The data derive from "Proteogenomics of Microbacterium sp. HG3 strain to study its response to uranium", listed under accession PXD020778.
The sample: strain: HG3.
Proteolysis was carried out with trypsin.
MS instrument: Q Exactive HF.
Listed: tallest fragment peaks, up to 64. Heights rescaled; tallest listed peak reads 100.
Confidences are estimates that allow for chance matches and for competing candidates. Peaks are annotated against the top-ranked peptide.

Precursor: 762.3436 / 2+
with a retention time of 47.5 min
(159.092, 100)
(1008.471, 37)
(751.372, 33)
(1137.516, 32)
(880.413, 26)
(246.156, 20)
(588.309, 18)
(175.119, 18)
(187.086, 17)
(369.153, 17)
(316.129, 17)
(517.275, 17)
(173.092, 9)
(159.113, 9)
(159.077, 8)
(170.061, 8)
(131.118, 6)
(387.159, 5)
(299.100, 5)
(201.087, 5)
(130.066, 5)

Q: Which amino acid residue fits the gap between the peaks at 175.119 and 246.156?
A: gap=71.037; residue=alanine (A); residue mass=71.037

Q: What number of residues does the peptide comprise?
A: Residues: 13.

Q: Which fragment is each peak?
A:
imm W 159.092
y9 1008.471
y7 751.372
y10 1137.516
y8 880.413
y2 246.156
y6 588.309
y1 175.119
b3-18 369.153
int WE 316.129
y5 517.275
a2 173.092
b2 201.087

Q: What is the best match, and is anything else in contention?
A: EAWEQEYAAAQ[Deamidated]AR
Confidence: strong
Other contenders: none